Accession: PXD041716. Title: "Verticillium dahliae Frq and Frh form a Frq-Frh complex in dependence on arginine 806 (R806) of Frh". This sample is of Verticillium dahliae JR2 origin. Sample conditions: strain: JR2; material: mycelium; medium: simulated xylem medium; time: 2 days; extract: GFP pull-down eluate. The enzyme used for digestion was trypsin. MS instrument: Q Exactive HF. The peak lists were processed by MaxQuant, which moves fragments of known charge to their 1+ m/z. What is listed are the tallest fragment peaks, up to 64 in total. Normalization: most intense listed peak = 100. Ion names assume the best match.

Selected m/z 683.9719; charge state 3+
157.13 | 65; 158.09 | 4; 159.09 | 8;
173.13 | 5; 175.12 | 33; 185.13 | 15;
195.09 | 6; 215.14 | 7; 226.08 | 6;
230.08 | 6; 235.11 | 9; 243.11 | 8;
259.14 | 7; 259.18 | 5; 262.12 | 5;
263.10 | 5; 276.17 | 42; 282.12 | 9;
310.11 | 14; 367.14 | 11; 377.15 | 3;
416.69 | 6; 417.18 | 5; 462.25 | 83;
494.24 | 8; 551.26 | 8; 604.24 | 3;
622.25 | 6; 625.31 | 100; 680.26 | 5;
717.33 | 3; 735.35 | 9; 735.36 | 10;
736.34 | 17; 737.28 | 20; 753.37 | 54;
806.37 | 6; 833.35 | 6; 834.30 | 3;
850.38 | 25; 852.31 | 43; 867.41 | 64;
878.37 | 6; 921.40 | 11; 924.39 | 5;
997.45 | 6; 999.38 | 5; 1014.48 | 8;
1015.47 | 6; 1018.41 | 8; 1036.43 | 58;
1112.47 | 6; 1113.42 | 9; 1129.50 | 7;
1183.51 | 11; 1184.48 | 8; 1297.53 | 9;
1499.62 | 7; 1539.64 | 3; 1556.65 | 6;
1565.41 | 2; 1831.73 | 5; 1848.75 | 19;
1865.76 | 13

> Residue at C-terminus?
It is arginine (R).

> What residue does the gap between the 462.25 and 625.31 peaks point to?
For a gap of 163.06, the match is tyrosine (Y), with residue mass 163.06.

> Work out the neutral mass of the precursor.
Computed: 2048.894 Da. Method: (m/z − 1.00728) × 3.

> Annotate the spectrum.
175.12 y1; 276.17 y2; 462.25 y3; 625.31 y4; 753.37 y5; 867.41 y6; 1014.48 y7; 1129.50 y8; 1865.76 y16; 185.13 b2; 494.24 b5; 551.26 b6; 735.35 b8; 806.37 b9; 921.40 b10; 1036.43 b11; 1183.51 b12; 1297.53 b13; 158.09 y1-NH3; 259.14 y2-NH3; 735.36 y5-H2O; 736.34 y5-NH3; 850.38 y6-NH3; 997.45 y7-NH3; 1112.47 y8-NH3; 1539.64 y13-NH3; 1848.75 y16-NH3; 924.39 y16-H2O^2; 717.33 b8-H2O; 1018.41 b11-H2O; 157.13 a2; 195.09 int(GH); 235.11 int(DF-CO); 243.11 int(NQ); 262.12 int(FN); 263.10 int(DF); 310.11 int(N(deam)GH); 367.14 int(N(deam)GHG); 377.15 int(DFN); 159.09 imm. W

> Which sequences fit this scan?
ALN(deam)GHGPSADDFNQYWTR
How sure: 95%
Other contenders: n/a

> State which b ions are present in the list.
b2, b5, b6, b8, b9, b10, b11, b12 and b13.

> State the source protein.
Glutamate carboxypeptidase (VDGE_01015, A0A444S9U1), residues 405 to 422; the same sequence is also encoded elsewhere (other genes: 1).